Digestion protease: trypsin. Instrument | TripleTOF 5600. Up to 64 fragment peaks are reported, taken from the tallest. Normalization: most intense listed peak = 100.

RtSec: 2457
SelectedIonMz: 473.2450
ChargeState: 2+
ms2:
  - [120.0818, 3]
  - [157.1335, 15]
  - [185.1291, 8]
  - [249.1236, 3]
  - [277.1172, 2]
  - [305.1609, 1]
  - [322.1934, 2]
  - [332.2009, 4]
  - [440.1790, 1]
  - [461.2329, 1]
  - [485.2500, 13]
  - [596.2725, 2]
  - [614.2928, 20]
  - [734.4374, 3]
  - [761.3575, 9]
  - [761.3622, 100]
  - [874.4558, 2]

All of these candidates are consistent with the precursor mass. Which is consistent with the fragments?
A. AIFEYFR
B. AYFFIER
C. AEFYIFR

Candidate A, AIFEYFR. Looking at matched b and y ions, we get 8 for A, 1 for B and 2 for C.

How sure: secure
Peak labels:
Imm-F 120.0818
a(2) 157.1335
b(2) 185.1291
int. FE-CO 249.1236
int. FE 277.1172
y(2)-NH3 305.1609
y(2) 322.1934
b(3) 332.2009
int. FEY 440.1790
b(4) 461.2329
y(3) 485.2500
y(4)-H2O 596.2725
y(4) 614.2928
y(5) 761.3622
y(6) 874.4558